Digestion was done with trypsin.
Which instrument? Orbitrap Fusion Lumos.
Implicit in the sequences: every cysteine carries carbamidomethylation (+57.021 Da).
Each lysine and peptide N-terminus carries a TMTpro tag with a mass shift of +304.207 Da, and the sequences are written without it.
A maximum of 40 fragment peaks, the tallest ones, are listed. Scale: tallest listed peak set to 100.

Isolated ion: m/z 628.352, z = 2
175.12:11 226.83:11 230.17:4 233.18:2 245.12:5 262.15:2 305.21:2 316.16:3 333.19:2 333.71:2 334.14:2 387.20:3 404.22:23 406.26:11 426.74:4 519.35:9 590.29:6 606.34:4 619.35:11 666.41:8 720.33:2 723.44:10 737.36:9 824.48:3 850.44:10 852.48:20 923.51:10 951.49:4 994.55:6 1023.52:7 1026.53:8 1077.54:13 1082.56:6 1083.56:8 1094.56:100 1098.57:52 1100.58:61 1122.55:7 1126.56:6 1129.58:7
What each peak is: 175.12 y1 +R; 262.15 y2 +S; 333.19 y3 +A; 404.22 y4 +A; 590.29 y6 +GE; 737.36 y7 +F; 850.44 y8 +I; 406.26 b1 +T; 519.35 b2 +I; 666.41 b3 +F; 723.44 b4 +G; 852.48 b5 +E; 923.51 b6 +A; 994.55 b7 +A; 245.12 y2-NH3; 316.16 y3-NH3; 387.20 y4-NH3; 720.33 y7-NH3; 824.48 a5; 619.35 precursor-H2O^2+; 334.14 internal FGE; 305.21 cleaved tag
Candidate peptides:
  TIFGEAASR (confidence 99%)
Molecular formula: C49[13C]7H91N13[15N]2O17 | Theoretical neutral mass: 1254.6893 Da | Bonds covered: 8 of 8 | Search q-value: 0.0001 | Measured neutral mass: 1254.689 Da | Stretches of unproven order: none